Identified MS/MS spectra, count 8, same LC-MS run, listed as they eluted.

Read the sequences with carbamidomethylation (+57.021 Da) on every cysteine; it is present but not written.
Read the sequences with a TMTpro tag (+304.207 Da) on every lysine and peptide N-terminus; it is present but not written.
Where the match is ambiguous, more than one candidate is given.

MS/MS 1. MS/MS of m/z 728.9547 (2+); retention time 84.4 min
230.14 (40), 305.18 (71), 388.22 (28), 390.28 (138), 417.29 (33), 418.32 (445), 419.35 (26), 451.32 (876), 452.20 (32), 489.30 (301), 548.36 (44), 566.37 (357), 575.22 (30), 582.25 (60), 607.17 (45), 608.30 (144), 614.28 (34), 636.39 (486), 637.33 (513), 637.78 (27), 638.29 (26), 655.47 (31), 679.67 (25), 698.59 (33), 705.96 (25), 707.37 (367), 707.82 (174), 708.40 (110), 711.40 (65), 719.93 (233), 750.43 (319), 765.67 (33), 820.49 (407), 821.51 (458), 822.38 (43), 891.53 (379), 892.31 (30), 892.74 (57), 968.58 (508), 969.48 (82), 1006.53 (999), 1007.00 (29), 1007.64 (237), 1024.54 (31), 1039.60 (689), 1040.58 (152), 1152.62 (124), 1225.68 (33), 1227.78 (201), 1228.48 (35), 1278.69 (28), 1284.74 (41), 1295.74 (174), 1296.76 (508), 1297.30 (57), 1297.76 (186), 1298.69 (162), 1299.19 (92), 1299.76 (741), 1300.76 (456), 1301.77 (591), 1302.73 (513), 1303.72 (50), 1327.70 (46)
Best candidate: LAFALADK
P(correct): 99%
Could also be: -
Neutral mass: 1455.895 Da
Order not shown by the fragments: none
Annotation:
230.14 40 unassigned
305.18 71 unassigned
388.22 28 unassigned
390.28 138 a1
417.29 33 unassigned
418.32 445 b1
419.35 26 b1 isotope
451.32 876 y1
452.20 32 y1 isotope
489.30 301 b2
548.36 44 y2-H2O
566.37 357 y2
575.22 30 unassigned
582.25 60 unassigned
607.17 45 unassigned
608.30 144 a3
614.28 34 unassigned
636.39 486 b3
637.33 513 y3
637.78 27 unassigned
638.29 26 unassigned
655.47 31 unassigned
679.67 25 unassigned
698.59 33 unassigned
705.96 25 unassigned
707.37 367 b4
707.82 174 unassigned
708.40 110 unassigned
711.40 65 unassigned
719.93 233 parent-H2O²⁺
750.43 319 y4
765.67 33 unassigned
820.49 407 b5
821.51 458 y5
822.38 43 y5 isotope
891.53 379 b6
892.31 30 unassigned
892.74 57 unassigned
968.58 508 y6
969.48 82 y6 isotope
1006.53 999 b7
1007.00 29 unassigned
1007.64 237 unassigned
1024.54 31 unassigned
1039.60 689 y7
1040.58 152 y7 isotope
1152.62 124 unassigned
1225.68 33 unassigned
1227.78 201 unassigned
1228.48 35 unassigned
1278.69 28 unassigned
1284.74 41 unassigned
1295.74 174 unassigned
1296.76 508 unassigned
1297.30 57 unassigned
1297.76 186 unassigned
1298.69 162 unassigned
1299.19 92 unassigned
1299.76 741 unassigned
1300.76 456 unassigned
1301.77 591 unassigned
1302.73 513 unassigned
1303.72 50 unassigned
1327.70 46 unassigned

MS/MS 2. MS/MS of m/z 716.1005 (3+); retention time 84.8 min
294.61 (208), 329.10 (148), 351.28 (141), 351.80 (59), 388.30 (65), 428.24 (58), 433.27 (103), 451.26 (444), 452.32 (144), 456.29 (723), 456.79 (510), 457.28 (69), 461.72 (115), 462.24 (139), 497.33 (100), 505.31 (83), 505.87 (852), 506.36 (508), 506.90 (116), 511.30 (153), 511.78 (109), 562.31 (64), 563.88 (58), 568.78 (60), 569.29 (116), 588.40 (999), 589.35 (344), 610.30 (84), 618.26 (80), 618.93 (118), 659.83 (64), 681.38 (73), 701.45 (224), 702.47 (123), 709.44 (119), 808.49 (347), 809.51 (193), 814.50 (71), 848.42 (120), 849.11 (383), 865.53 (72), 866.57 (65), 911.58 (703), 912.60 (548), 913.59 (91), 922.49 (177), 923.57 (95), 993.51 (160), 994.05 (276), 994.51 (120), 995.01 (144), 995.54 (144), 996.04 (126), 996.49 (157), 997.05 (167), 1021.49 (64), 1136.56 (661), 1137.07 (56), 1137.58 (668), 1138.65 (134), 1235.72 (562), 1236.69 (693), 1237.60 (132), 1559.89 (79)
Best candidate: TVGFVGGVDVPLIHK
P(correct): 99%
Could also be: -
Neutral mass: 2145.280 Da
Order not shown by the fragments: T1-V2
Annotation:
294.61 208 y2²⁺
329.10 148 unassigned
351.28 141 y3²⁺
351.80 59 unassigned
388.30 65 unassigned
428.24 58 y9³⁺
433.27 103 y1-H2O or b6²⁺
451.26 444 y1
452.32 144 y1 isotope
456.29 723 y5²⁺
456.79 510 unassigned
457.28 69 unassigned
461.72 115 unassigned
462.24 139 b7²⁺
497.33 100 unassigned
505.31 83 b2
505.87 852 y6²⁺
506.36 508 unassigned
506.90 116 unassigned
511.30 153 b8²⁺
511.78 109 unassigned
562.31 64 b3
563.88 58 unassigned
568.78 60 unassigned
569.29 116 b9²⁺
588.40 999 y2
589.35 344 y2 isotope
610.30 84 unassigned
618.26 80 b10²⁺
618.93 118 unassigned
659.83 64 unassigned
681.38 73 a4
701.45 224 y3
702.47 123 y3 isotope
709.44 119 b4
808.49 347 b5
809.51 193 b5 isotope
814.50 71 y4
848.42 120 b14²⁺ or b6-NH3
849.11 383 unassigned
865.53 72 b6
866.57 65 unassigned
911.58 703 y5
912.60 548 unassigned
913.59 91 unassigned
922.49 177 b7
923.57 95 b7 isotope
993.51 160 unassigned
994.05 276 unassigned
994.51 120 unassigned
995.01 144 unassigned
995.54 144 unassigned
996.04 126 unassigned
996.49 157 unassigned
997.05 167 unassigned
1021.49 64 b8
1136.56 661 b9
1137.07 56 unassigned
1137.58 668 unassigned
1138.65 134 unassigned
1235.72 562 b10
1236.69 693 unassigned
1237.60 132 unassigned
1559.89 79 unassigned

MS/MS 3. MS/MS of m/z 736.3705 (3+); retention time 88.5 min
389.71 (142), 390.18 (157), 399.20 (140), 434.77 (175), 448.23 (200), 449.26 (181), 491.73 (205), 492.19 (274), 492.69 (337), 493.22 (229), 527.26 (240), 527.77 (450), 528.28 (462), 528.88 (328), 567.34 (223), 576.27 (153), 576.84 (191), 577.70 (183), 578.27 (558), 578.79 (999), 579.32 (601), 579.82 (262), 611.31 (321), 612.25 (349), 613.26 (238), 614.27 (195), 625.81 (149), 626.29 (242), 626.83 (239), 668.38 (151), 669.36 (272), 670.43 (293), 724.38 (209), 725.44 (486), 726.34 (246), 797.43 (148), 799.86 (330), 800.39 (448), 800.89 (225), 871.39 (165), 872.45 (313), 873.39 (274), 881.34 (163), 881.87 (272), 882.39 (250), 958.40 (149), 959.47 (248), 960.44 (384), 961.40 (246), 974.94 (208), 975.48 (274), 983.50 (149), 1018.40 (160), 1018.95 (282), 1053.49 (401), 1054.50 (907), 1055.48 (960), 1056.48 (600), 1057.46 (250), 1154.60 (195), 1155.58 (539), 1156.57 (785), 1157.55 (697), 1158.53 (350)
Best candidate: DFTQADAPVSFIYDASR
P(correct): 90%
Could also be: -
Neutral mass: 2206.090 Da
Order not shown by the fragments: D1-F2, Q4-A7, P8-V9, D14-R17
Annotation:
389.71 142 unassigned
390.18 157 unassigned
399.20 140 unassigned
434.77 175 unassigned
448.23 200 y4
449.26 181 unassigned
491.73 205 unassigned
492.19 274 unassigned
492.69 337 unassigned
493.22 229 unassigned
527.26 240 unassigned
527.77 450 unassigned
528.28 462 unassigned
528.88 328 unassigned
567.34 223 b2
576.27 153 unassigned
576.84 191 unassigned
577.70 183 unassigned
578.27 558 y10²⁺
578.79 999 unassigned
579.32 601 unassigned
579.82 262 unassigned
611.31 321 y5
612.25 349 unassigned
613.26 238 unassigned
614.27 195 unassigned
625.81 149 unassigned
626.29 242 unassigned
626.83 239 unassigned
668.38 151 b3
669.36 272 unassigned
670.43 293 unassigned
724.38 209 y6
725.44 486 unassigned
726.34 246 unassigned
797.43 148 unassigned
799.86 330 unassigned
800.39 448 unassigned
800.89 225 unassigned
871.39 165 y7
872.45 313 unassigned
873.39 274 unassigned
881.34 163 unassigned
881.87 272 unassigned
882.39 250 unassigned
958.40 149 y8
959.47 248 unassigned
960.44 384 unassigned
961.40 246 unassigned
974.94 208 unassigned
975.48 274 unassigned
983.50 149 unassigned
1018.40 160 unassigned
1018.95 282 unassigned
1053.49 401 b7
1054.50 907 unassigned
1055.48 960 unassigned
1056.48 600 unassigned
1057.46 250 unassigned
1154.60 195 y10
1155.58 539 unassigned
1156.57 785 unassigned
1157.55 697 unassigned
1158.53 350 unassigned

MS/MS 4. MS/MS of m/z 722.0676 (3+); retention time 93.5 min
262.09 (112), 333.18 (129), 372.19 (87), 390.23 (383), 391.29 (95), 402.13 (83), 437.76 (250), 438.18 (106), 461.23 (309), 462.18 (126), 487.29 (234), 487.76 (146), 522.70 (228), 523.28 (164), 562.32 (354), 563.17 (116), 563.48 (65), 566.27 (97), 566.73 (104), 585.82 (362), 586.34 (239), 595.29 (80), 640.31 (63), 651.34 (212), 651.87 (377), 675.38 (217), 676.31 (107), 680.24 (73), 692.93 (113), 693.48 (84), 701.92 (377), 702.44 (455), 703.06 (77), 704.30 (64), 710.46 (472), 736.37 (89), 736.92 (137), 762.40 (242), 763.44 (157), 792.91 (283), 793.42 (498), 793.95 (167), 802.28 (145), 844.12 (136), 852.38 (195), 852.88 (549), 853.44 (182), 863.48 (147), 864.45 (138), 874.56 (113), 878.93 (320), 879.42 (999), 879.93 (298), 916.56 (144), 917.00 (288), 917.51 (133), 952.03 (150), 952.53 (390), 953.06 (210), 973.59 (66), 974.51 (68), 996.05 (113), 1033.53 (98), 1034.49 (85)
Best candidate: ADQLAAVASGLTSLTAGASR
P(correct): 90%
Could also be: -
Neutral mass: 2163.181 Da
Order not shown by the fragments: A1-A6, A8-S9, S19-R20
Annotation:
262.09 112 y2
333.18 129 y3
372.19 87 y4-H2O
390.23 383 y4
391.29 95 y4 isotope
402.13 83 unassigned
437.76 250 unassigned
438.18 106 unassigned
461.23 309 y5
462.18 126 y5 isotope
487.29 234 unassigned
487.76 146 unassigned
522.70 228 unassigned
523.28 164 unassigned
562.32 354 y6
563.17 116 y6 isotope
563.48 65 unassigned
566.27 97 unassigned
566.73 104 unassigned
585.82 362 b10-H2O²⁺
586.34 239 unassigned
595.29 80 b10²⁺
640.31 63 unassigned
651.34 212 unassigned
651.87 377 b11²⁺
675.38 217 y7
676.31 107 y7 isotope
680.24 73 unassigned
692.93 113 b12-H2O²⁺
693.48 84 unassigned
701.92 377 b12²⁺
702.44 455 unassigned
703.06 77 unassigned
704.30 64 unassigned
710.46 472 unassigned
736.37 89 b13-H2O²⁺
736.92 137 unassigned
762.40 242 y8
763.44 157 unassigned
792.91 283 b14-H2O²⁺
793.42 498 unassigned
793.95 167 unassigned
802.28 145 b14²⁺
844.12 136 unassigned
852.38 195 unassigned
852.88 549 b15²⁺
853.44 182 unassigned
863.48 147 y9
864.45 138 unassigned
874.56 113 b6
878.93 320 b16-H2O²⁺
879.42 999 unassigned
879.93 298 unassigned
916.56 144 unassigned
917.00 288 b17²⁺
917.51 133 unassigned
952.03 150 unassigned
952.53 390 b18²⁺
953.06 210 unassigned
973.59 66 b7
974.51 68 unassigned
996.05 113 unassigned
1033.53 98 y11
1034.49 85 unassigned

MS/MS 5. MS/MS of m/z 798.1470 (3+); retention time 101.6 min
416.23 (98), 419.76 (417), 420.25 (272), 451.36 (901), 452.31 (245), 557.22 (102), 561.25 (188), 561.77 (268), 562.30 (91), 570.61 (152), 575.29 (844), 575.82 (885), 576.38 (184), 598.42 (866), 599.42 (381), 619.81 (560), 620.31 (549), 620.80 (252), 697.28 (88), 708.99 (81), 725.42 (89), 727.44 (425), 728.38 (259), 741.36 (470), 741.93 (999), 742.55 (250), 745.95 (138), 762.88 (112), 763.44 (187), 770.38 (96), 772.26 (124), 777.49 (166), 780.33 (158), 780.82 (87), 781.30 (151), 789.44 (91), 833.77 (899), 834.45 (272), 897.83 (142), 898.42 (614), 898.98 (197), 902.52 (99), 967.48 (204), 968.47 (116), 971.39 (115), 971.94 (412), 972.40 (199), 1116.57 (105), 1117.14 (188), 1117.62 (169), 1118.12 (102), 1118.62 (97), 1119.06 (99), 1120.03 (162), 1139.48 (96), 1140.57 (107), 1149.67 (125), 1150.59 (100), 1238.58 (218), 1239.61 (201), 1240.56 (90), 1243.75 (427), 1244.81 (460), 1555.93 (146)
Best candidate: ALTLGAALLDPVDLPLSRPR
P(correct): 90%
Could also be: -
Neutral mass: 2391.419 Da
Order not shown by the fragments: A1-A7, L8-D10, P11-D13, P15-R20
Annotation:
416.23 98 unassigned
419.76 417 y7²⁺
420.25 272 unassigned
451.36 901 unassigned
452.31 245 unassigned
557.22 102 unassigned
561.25 188 unassigned
561.77 268 unassigned
562.30 91 unassigned
570.61 152 unassigned
575.29 844 unassigned
575.82 885 y10²⁺
576.38 184 unassigned
598.42 866 unassigned
599.42 381 unassigned
619.81 560 unassigned
620.31 549 unassigned
620.80 252 unassigned
697.28 88 unassigned
708.99 81 unassigned
725.42 89 y6
727.44 425 unassigned
728.38 259 unassigned
741.36 470 unassigned
741.93 999 unassigned
742.55 250 unassigned
745.95 138 y13²⁺
762.88 112 unassigned
763.44 187 unassigned
770.38 96 unassigned
772.26 124 unassigned
777.49 166 unassigned
780.33 158 unassigned
780.82 87 unassigned
781.30 151 unassigned
789.44 91 unassigned
833.77 899 unassigned
834.45 272 b14²⁺
897.83 142 unassigned
898.42 614 unassigned
898.98 197 unassigned
902.52 99 b7
967.48 204 unassigned
968.47 116 unassigned
971.39 115 unassigned
971.94 412 unassigned
972.40 199 unassigned
1116.57 105 unassigned
1117.14 188 unassigned
1117.62 169 unassigned
1118.12 102 unassigned
1118.62 97 unassigned
1119.06 99 unassigned
1120.03 162 unassigned
1139.48 96 unassigned
1140.57 107 unassigned
1149.67 125 y10
1150.59 100 y10 isotope
1238.58 218 unassigned
1239.61 201 unassigned
1240.56 90 unassigned
1243.75 427 b10
1244.81 460 unassigned
1555.93 146 unassigned

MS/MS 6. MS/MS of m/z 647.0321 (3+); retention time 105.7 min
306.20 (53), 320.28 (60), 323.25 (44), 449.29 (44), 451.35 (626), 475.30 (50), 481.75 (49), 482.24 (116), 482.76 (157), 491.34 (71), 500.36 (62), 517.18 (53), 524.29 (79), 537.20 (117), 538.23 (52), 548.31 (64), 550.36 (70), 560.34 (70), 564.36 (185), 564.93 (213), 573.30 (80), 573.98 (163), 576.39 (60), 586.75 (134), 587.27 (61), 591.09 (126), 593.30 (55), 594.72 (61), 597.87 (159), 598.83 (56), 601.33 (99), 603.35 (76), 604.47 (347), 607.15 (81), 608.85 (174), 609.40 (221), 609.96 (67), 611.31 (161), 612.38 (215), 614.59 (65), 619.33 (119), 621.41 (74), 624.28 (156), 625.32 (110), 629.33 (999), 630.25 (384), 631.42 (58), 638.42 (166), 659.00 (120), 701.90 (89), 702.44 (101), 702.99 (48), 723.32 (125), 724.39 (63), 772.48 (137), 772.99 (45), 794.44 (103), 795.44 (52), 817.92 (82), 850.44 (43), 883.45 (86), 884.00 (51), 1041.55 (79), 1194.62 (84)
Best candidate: LVIPAVTFAVSCAMR
P(correct): 90%
Could also be: -
Neutral mass: 1938.074 Da
Order not shown by the fragments: L1-F8, C12-A13
Annotation:
306.20 53 y2
320.28 60 unassigned
323.25 44 unassigned
449.29 44 unassigned
451.35 626 unassigned
475.30 50 unassigned
481.75 49 unassigned
482.24 116 unassigned
482.76 157 unassigned
491.34 71 unassigned
500.36 62 unassigned
517.18 53 unassigned
524.29 79 unassigned
537.20 117 y4
538.23 52 y4 isotope
548.31 64 unassigned
550.36 70 unassigned
560.34 70 unassigned
564.36 185 b8-H2O²⁺
564.93 213 unassigned
573.30 80 b8²⁺
573.98 163 unassigned
576.39 60 unassigned
586.75 134 unassigned
587.27 61 unassigned
591.09 126 unassigned
593.30 55 unassigned
594.72 61 unassigned
597.87 159 y11-H2O²⁺
598.83 56 unassigned
601.33 99 unassigned
603.35 76 unassigned
604.47 347 unassigned
607.15 81 y11²⁺ or y5-NH3
608.85 174 b9²⁺
609.40 221 unassigned
609.96 67 unassigned
611.31 161 unassigned
612.38 215 b3-H2O
614.59 65 unassigned
619.33 119 unassigned
621.41 74 unassigned
624.28 156 y5
625.32 110 unassigned
629.33 999 unassigned
630.25 384 unassigned
631.42 58 unassigned
638.42 166 unassigned
659.00 120 unassigned
701.90 89 b11²⁺
702.44 101 unassigned
702.99 48 unassigned
723.32 125 y6
724.39 63 y6 isotope
772.48 137 unassigned
772.99 45 b12-H2O²⁺
794.44 103 y7
795.44 52 y7 isotope
817.92 82 b13²⁺
850.44 43 unassigned
883.45 86 b14²⁺
884.00 51 unassigned
1041.55 79 unassigned
1194.62 84 y11-H2O

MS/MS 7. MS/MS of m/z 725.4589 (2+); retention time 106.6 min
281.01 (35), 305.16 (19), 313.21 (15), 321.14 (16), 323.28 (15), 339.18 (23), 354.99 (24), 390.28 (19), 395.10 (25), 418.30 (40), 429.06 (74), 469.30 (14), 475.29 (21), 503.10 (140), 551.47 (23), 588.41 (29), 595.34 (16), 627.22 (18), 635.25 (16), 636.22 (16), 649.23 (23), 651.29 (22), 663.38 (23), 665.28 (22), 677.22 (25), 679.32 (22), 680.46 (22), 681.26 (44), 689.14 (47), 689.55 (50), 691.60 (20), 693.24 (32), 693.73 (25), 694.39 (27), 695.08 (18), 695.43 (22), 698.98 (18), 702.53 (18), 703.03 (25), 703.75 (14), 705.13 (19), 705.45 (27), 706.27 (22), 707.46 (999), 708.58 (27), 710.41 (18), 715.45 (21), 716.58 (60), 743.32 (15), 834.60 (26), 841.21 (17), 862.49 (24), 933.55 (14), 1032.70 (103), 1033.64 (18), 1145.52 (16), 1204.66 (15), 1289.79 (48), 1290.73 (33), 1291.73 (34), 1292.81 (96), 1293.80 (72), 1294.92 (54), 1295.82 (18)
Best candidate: IGLFVVSALAR
P(correct): 90%
Could also be: -
Neutral mass: 1448.903 Da
Order not shown by the fragments: V6-R11
Annotation:
281.01 35 unassigned
305.16 19 unassigned
313.21 15 unassigned
321.14 16 unassigned
323.28 15 unassigned
339.18 23 unassigned
354.99 24 unassigned
390.28 19 unassigned
395.10 25 unassigned
418.30 40 b1
429.06 74 unassigned
469.30 14 unassigned
475.29 21 b2
503.10 140 unassigned
551.47 23 unassigned
588.41 29 b3
595.34 16 unassigned
627.22 18 unassigned
635.25 16 unassigned
636.22 16 unassigned
649.23 23 unassigned
651.29 22 unassigned
663.38 23 unassigned
665.28 22 unassigned
677.22 25 unassigned
679.32 22 unassigned
680.46 22 unassigned
681.26 44 unassigned
689.14 47 unassigned
689.55 50 unassigned
691.60 20 unassigned
693.24 32 unassigned
693.73 25 unassigned
694.39 27 unassigned
695.08 18 unassigned
695.43 22 unassigned
698.98 18 unassigned
702.53 18 unassigned
703.03 25 unassigned
703.75 14 unassigned
705.13 19 unassigned
705.45 27 unassigned
706.27 22 unassigned
707.46 999 a4
708.58 27 unassigned
710.41 18 unassigned
715.45 21 y7
716.58 60 parent-H2O²⁺
743.32 15 unassigned
834.60 26 b5
841.21 17 unassigned
862.49 24 y8
933.55 14 unassigned
1032.70 103 y10
1033.64 18 y10 isotope
1145.52 16 unassigned
1204.66 15 unassigned
1289.79 48 unassigned
1290.73 33 unassigned
1291.73 34 unassigned
1292.81 96 unassigned
1293.80 72 unassigned
1294.92 54 unassigned
1295.82 18 unassigned

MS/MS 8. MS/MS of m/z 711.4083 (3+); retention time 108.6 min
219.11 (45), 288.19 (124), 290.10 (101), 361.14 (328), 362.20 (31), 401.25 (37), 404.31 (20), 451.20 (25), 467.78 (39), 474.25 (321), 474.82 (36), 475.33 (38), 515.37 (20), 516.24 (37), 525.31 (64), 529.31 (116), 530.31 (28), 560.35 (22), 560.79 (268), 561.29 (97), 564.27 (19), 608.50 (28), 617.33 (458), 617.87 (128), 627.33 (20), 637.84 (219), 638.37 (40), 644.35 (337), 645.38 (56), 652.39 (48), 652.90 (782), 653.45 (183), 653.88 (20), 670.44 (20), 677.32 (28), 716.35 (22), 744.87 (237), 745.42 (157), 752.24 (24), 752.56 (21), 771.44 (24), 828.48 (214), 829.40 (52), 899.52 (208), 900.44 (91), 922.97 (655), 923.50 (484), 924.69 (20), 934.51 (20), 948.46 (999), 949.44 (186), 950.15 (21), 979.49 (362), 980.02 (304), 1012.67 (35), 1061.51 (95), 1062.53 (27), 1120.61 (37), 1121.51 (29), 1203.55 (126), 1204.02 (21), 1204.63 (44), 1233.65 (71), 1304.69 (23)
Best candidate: VCLSGLDAIALADQLIR
P(correct): 90%
Could also be: -
Neutral mass: 2131.203 Da
Order not shown by the fragments: S4-L6, D7-A8, L11-A12
Annotation:
219.11 45 unassigned
288.19 124 y2
290.10 101 unassigned
361.14 328 unassigned
362.20 31 unassigned
401.25 37 y3
404.31 20 b1
451.20 25 unassigned
467.78 39 unassigned
474.25 321 unassigned
474.82 36 unassigned
475.33 38 unassigned
515.37 20 unassigned
516.24 37 unassigned
525.31 64 unassigned
529.31 116 y4
530.31 28 y4 isotope
560.35 22 unassigned
560.79 268 b8²⁺
561.29 97 unassigned
564.27 19 b2
608.50 28 b9-H2O²⁺
617.33 458 b9²⁺
617.87 128 unassigned
627.33 20 unassigned
637.84 219 unassigned
638.37 40 unassigned
644.35 337 y5
645.38 56 y5 isotope
652.39 48 unassigned
652.90 782 b10²⁺
653.45 183 unassigned
653.88 20 unassigned
670.44 20 unassigned
677.32 28 b3
716.35 22 unassigned
744.87 237 b12²⁺
745.42 157 unassigned
752.24 24 unassigned
752.56 21 unassigned
771.44 24 unassigned
828.48 214 y7
829.40 52 y7 isotope
899.52 208 y8
900.44 91 y8 isotope
922.97 655 b15²⁺
923.50 484 unassigned
924.69 20 unassigned
934.51 20 b6
948.46 999 unassigned
949.44 186 unassigned
950.15 21 unassigned
979.49 362 b16²⁺
980.02 304 unassigned
1012.67 35 y9
1061.51 95 unassigned
1062.53 27 unassigned
1120.61 37 b8
1121.51 29 b8 isotope
1203.55 126 unassigned
1204.02 21 unassigned
1204.63 44 unassigned
1233.65 71 b9
1304.69 23 b10

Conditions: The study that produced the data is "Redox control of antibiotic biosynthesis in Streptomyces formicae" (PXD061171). Taxonomy: Streptomyces formicae. Sample details: material: whole-cell biomass; medium: SFM agar; time: 5 days growth. The digestion used trypsin. Acquisition: CID on Orbitrap Eclipse. Fragment masses are of low resolution, good to about 0.5 m/z.